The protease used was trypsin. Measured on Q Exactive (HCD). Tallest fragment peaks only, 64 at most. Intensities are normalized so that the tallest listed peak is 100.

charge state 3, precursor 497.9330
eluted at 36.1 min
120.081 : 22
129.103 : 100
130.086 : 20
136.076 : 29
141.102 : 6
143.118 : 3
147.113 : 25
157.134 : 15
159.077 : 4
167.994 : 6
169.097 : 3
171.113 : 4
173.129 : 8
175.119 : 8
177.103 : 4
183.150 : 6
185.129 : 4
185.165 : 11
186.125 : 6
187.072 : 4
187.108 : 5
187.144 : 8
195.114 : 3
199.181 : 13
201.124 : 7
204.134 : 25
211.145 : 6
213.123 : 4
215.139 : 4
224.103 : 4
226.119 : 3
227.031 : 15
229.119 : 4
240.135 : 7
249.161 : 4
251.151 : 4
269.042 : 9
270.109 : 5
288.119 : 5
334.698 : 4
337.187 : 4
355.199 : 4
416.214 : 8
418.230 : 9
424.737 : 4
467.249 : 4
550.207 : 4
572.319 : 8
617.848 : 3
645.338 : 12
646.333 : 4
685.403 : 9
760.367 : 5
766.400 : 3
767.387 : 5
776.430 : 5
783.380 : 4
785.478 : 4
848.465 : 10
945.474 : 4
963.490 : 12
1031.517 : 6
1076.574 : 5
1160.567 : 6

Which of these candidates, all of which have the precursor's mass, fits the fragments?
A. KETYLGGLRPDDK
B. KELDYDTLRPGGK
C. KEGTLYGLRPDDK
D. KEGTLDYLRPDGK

Option D. b and y ions matched in the spectrum: 1 for A, 2 for B, 4 for C and 9 for D.

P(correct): 99%
Labelled peaks:
147.113 → y1 +K
204.134 → y2 +G
572.319 → y5 +RPD
685.403 → y6 +L
848.465 → y7 +Y
424.737 → y7^2+
963.490 → y8 +D
416.214 → b4
1076.574 → b9
129.103 → y1-18
130.086 → y1-17
186.125 → y2-18
187.108 → y2-17
945.474 → y8-18
240.135 → b2-18
270.109 → int PDG
288.119 → int EGT
136.076 → Y immonium